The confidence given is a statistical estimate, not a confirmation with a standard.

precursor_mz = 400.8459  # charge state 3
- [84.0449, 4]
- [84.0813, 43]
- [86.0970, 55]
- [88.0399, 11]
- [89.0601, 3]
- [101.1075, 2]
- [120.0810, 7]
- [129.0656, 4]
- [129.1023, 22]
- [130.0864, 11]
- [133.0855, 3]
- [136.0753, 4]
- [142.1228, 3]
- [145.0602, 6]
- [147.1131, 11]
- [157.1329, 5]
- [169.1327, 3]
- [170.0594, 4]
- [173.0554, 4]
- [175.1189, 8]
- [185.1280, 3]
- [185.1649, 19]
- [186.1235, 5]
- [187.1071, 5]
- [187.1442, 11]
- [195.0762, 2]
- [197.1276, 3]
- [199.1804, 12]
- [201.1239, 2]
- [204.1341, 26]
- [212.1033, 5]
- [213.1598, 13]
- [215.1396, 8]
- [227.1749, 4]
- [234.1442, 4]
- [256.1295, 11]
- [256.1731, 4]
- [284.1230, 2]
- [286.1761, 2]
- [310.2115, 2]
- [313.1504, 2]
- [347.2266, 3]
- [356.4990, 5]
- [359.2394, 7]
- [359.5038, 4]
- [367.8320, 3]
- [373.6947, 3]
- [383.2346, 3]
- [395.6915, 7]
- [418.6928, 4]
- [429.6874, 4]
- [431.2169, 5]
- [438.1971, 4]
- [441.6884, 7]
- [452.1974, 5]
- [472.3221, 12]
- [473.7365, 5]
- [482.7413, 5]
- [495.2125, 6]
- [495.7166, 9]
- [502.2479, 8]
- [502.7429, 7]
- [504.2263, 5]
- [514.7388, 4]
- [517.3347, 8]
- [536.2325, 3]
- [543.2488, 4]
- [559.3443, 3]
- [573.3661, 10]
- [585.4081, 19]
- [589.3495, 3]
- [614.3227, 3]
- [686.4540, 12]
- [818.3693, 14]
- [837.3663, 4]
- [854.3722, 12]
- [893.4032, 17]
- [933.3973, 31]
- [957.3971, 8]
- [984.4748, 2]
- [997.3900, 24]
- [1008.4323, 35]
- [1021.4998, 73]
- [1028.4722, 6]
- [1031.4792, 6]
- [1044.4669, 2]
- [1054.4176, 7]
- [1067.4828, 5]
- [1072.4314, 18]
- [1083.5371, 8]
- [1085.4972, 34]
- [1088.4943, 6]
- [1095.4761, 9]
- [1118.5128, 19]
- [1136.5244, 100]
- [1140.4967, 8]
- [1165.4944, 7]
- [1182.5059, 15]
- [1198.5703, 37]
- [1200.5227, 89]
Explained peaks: 147.1131 (y1+ +K); 204.1341 (y2+ +G); 429.6874 (y7++); 1028.4722 (y9+ +GL); 514.7388 (y9++); 1085.4972 (y10+ +G); 543.2488 (y10++); 173.0554 (b2+ +DG); 997.3900 (b9+); 1054.4176 (b10+ +G); 129.1023 (y1-H2O+); 130.0864 (y1-NH3+); 186.1235 (y2-H2O+); 187.1071 (y2-NH3+); 482.7413 (y9-CH4SO++); 1021.4998 (y10-CH4SO+); 1067.4828 (y10-H2O+); 933.3973 (b9-CH4SO+); 88.0399 (a1+); 145.0602 (a2+); 1200.5227 (prec+); 84.0449 (Q-NH3 immonium); 84.0813 (K-NH3 immonium); 86.0970 (L/I immonium); 101.1075 (K immonium)
Ranking: {"DGGLLM(ox)QLDGK + a calcium ion in place of two protons (+37.947 Da) (site open)": "fairly confident, 85%"}
Measured neutral mass: 1199.516 Da

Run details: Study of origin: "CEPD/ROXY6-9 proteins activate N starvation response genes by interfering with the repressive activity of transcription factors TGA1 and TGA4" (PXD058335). Origin (species): Arabidopsis thaliana. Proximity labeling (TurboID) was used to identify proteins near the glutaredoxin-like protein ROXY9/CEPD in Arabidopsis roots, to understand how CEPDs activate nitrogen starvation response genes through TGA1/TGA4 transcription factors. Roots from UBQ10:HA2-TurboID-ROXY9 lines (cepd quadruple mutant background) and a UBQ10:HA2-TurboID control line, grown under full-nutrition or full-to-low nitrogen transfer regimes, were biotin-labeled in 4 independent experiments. The sample: strain: Col-0; material: root; treatment: biotin 150 µM, 1 h; extract: streptavidin pull-down of biotinylated proteins. The peptides result from digestion with trypsin. Spectrometer: Q Exactive HF. Multiply charged fragments may be listed at their singly charged m/z, since the data were charge-deconvoluted.